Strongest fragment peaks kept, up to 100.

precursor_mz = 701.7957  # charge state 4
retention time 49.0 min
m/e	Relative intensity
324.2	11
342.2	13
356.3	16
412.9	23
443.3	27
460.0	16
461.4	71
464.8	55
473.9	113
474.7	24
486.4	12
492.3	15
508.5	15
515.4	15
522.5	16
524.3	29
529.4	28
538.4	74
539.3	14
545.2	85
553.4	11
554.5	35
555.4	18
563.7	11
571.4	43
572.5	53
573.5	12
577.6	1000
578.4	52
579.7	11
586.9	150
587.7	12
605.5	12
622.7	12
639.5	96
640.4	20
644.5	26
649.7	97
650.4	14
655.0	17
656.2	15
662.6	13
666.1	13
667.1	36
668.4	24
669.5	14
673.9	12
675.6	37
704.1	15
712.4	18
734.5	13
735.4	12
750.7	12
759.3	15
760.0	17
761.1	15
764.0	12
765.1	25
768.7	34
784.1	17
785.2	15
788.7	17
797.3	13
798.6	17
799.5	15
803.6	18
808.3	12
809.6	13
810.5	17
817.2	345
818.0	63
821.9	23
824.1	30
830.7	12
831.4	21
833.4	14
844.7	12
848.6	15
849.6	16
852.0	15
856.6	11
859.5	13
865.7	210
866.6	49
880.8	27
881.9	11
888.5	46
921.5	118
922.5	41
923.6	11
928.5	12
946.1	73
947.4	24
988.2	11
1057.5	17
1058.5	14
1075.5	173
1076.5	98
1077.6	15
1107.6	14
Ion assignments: y16(3+) at 577.6; y15(2+) at 817.2; y16(2+) at 865.7; b8 at 1075.5; b9(2+) at 586.9; y9 at 921.5; b7(2+) at 473.9; b8 13C at 1076.5; y12(2+) at 639.5; y15(3+) at 545.2; b8(2+) at 538.4; y9(2+) at 461.4; y6 at 572.5; y9 13C at 922.5; y14(2+) at 768.7; y5 at 443.3; b5 at 668.4; y8(2+) at 412.9; b6 at 831.4; y6 13C at 573.5
Candidate: (fo)-HSYHDYDEPPEEGLWPHDEGGPGR - 75%; or HS(fo)YHDYDEPPEEGLWPHDEGGPGR - 5%; or anything else - 20%

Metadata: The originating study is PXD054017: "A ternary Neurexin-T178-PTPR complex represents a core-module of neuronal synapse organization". Species in the dataset: Mus musculus and Rattus norvegicus. Experimental condition: material: brain membrane fraction; treatment: affinity purification with anti-RTN4R; method: Orbitrap Elite, CID top10. Protease for the digest: trypsin. Expect fragment mass errors of up to 0.5 m/z.